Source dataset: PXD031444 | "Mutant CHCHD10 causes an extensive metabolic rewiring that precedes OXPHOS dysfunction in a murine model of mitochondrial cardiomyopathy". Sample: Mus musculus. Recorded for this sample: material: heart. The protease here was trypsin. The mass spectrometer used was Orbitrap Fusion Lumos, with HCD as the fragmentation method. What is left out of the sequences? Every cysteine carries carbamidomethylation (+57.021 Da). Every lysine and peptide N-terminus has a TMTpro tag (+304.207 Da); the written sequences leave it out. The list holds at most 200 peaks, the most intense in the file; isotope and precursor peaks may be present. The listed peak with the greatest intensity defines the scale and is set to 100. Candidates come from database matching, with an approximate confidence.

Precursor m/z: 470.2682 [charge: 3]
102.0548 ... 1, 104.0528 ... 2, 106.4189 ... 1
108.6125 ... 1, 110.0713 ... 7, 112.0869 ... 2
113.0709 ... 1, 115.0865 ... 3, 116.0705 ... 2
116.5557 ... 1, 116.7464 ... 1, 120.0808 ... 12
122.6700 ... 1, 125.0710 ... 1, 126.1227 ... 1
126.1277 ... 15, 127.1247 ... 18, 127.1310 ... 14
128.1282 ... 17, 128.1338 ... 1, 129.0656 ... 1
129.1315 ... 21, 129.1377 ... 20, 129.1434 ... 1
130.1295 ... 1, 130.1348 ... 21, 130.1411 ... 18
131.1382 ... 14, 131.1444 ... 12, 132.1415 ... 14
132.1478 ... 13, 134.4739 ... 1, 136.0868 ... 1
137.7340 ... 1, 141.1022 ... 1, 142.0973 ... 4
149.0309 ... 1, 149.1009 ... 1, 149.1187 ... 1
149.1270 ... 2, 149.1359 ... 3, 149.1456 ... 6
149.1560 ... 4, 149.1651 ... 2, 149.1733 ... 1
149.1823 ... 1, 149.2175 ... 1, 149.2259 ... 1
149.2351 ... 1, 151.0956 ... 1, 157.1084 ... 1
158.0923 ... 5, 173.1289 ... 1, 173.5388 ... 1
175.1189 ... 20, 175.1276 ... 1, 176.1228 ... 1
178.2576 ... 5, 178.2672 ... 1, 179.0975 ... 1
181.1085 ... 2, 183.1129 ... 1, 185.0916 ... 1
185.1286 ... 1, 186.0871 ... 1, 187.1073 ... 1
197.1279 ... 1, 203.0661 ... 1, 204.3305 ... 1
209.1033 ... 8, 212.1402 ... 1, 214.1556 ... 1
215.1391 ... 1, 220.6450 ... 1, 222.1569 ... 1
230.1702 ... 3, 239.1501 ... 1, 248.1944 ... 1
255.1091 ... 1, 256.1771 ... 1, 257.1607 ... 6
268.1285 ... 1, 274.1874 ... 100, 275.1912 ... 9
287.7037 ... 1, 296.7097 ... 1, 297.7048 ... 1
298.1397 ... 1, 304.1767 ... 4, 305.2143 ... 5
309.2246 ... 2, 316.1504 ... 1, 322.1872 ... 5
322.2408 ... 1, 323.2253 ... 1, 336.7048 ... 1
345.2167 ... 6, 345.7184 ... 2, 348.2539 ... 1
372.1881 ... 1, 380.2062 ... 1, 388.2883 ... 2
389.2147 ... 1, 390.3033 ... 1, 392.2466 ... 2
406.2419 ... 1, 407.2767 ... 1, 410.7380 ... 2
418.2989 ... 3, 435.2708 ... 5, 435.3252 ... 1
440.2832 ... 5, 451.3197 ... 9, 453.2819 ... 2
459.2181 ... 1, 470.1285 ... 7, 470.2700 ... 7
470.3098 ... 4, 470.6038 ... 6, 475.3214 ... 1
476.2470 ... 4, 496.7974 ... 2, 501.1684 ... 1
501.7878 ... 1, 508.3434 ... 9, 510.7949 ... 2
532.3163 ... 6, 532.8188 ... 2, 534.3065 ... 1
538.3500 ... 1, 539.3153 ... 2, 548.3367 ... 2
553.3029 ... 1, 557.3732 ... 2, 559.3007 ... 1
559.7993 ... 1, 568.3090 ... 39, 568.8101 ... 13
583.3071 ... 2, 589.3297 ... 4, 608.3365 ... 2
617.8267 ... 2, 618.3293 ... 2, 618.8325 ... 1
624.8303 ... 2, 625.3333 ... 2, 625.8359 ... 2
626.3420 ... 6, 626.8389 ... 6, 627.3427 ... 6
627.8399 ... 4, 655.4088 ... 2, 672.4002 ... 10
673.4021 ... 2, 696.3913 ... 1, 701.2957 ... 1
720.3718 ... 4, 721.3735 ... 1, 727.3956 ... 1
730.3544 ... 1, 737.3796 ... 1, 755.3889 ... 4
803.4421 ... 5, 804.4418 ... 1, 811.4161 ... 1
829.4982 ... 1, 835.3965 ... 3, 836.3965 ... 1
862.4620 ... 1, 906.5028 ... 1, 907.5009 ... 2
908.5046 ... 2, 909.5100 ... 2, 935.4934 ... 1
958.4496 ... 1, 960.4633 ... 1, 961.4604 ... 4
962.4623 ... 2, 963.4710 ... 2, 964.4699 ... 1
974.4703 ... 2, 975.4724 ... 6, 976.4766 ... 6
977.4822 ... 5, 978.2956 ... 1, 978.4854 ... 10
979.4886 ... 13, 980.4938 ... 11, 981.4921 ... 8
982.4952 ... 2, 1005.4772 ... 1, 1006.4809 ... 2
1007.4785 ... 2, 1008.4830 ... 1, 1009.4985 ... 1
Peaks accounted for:
| m/z | ion |
|---|---|
| 175.12 | y1+ +R |
| 274.19 | y2+ +V |
| 389.21 | y3+ +D |
| 476.25 | y4+ +S |
| 589.33 | y5+ +L |
| 720.37 | y6+ +M |
| 835.40 | y7+ +D |
| 418.30 | b1+ +L |
| 287.70 | b2++ +R |
| 345.22 | b3++ +D |
| 410.74 | b4++ +M |
| 510.79 | b6++ +LS |
| 568.31 | b7++ +D |
| 157.11 | y1-H2O+ |
| 158.09 | y1-NH3+ |
| 256.18 | y2-H2O+ |
| 257.16 | y2-NH3+ |
| 372.19 | y3-NH3+ |
| 459.22 | y4-NH3+ |
| 974.47 | y8-NH3+ |
| 557.37 | b2-NH3+ |
| 672.40 | b3-NH3+ |
| 336.70 | b3-NH3++ |
| 803.44 | b4-NH3+ |
| 501.79 | b6-H2O++ |
| 559.30 | b7-H2O++ |
| 390.30 | a1+ |
| 470.27 | precursor+++ |
| 203.07 | internal SD |
| 298.14 | internal LSD-H2O |
| 316.15 | internal LSD |
| 104.05 | imm(M) |
| 112.09 | imm(R-NH3) |
| 305.21 | tag ion |
| 126.12 | reporter ion |
| 126.13 | reporter ion |
| 127.12 | reporter ion |
| 127.13 | reporter ion |
| 128.13 | reporter ion |
| 128.13 | reporter ion |
| 129.13 | reporter ion |
| 129.14 | reporter ion |
| 129.14 | reporter ion |
| 130.13 | reporter ion |
| 130.13 | reporter ion |
| 130.14 | reporter ion |
| 131.14 | reporter ion |
| 131.14 | reporter ion |
| 132.14 | reporter ion |
| 132.15 | reporter ion |
| 176.12 | y1+ isotope |
| 275.19 | y2+ isotope |
| 345.72 | b3++ isotope |
| 470.60 | precursor+++ isotope |
| 559.80 | b7-H2O++ isotope |
| 568.81 | b7++ isotope |
| 673.40 | b3-NH3+ isotope |
| 721.37 | y6+ isotope |
| 804.44 | b4-NH3+ isotope |
| 836.40 | y7+ isotope |
Proposed sequence: LRDMLSDVR (confident, 99%)
Modifications: only the fixed ones
Formula: C53[13C]7H106N16[15N]2O18S
Monoisotopic mass: 1407.7829 Da
Protein match: Epidermal growth factor receptor substrate 15-like 1 (Eps15l1, Q60902)
Organism: Mus musculus
Residues whose order the peaks leave open: none